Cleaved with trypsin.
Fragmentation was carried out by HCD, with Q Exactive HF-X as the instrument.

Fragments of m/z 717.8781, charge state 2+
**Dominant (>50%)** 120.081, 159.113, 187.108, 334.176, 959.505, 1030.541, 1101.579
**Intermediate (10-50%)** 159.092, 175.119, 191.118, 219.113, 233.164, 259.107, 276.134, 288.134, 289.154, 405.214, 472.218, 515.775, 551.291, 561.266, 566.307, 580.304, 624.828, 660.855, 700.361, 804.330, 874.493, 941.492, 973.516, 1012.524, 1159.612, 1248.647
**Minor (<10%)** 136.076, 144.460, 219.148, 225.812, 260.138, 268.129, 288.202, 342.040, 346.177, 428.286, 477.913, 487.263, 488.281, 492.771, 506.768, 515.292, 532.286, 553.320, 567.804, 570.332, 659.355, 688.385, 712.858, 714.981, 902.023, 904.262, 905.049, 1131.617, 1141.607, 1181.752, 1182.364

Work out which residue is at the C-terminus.
That is alanine (A).

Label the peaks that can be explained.
120.081 is Imm-F, 159.092 is Imm-W, 159.113 is a2, 187.108 is b2, 191.118 is internal FA-CO, 219.113 is internal FA, 260.138 is internal TW-CO, 276.134 is y2, 288.134 is internal TW, 334.176 is b3, 405.214 is b4, 472.218 is internal PSTW, 506.768 is y8-H2O(2+), 515.775 is y8(2+), 532.286 is internal FAAK[GG], 551.291 is y9(2+), 561.266 is y5, 624.828 is y10(2+), 874.493 is b7, 941.492 is y7-H2O, 959.505 is y7, 1012.524 is y8-H2O, 1030.541 is y8, 1101.579 is y9, 1141.607 is b10-H2O, 1159.612 is b10, 1248.647 is y10

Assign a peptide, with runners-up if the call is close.
SVFAAK[GG]RPSTWA (99%)